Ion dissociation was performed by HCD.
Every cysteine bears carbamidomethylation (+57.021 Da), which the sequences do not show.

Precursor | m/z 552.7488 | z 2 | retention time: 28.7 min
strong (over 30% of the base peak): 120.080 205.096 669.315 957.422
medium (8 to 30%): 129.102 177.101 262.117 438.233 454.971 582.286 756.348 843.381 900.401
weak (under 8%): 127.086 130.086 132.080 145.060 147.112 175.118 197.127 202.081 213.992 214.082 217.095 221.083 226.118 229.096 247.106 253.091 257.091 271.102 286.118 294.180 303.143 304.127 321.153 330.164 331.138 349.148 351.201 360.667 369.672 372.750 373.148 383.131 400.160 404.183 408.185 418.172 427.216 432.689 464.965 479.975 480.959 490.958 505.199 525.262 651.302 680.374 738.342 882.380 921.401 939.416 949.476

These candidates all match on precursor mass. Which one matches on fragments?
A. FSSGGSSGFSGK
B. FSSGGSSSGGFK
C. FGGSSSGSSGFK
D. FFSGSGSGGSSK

Option C. How many b and y ions does each candidate match? 5 for A, 6 for B, 14 for C and 2 for D.

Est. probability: 0.99
What each peak is: imm F at 120.08; y1-H2O at 129.10; y1-NH3 at 130.09; int GS at 145.06; y1 at 147.11; a2 at 177.10; int GGS at 202.08; b2 at 205.10; b3 at 262.12; y2 at 294.18; a4 at 321.15; b4-H2O at 331.14; b4 at 349.15; y3 at 351.20; y8-H2O^2 at 369.67; b5-H2O at 418.17; y4 at 438.23; b6-H2O at 505.20; y5 at 525.26; y6 at 582.29; y7-H2O at 651.30; y7 at 669.32; y8-H2O at 738.34; y8 at 756.35; y9 at 843.38; y10 at 900.40; y11-H2O at 939.42; y11 at 957.42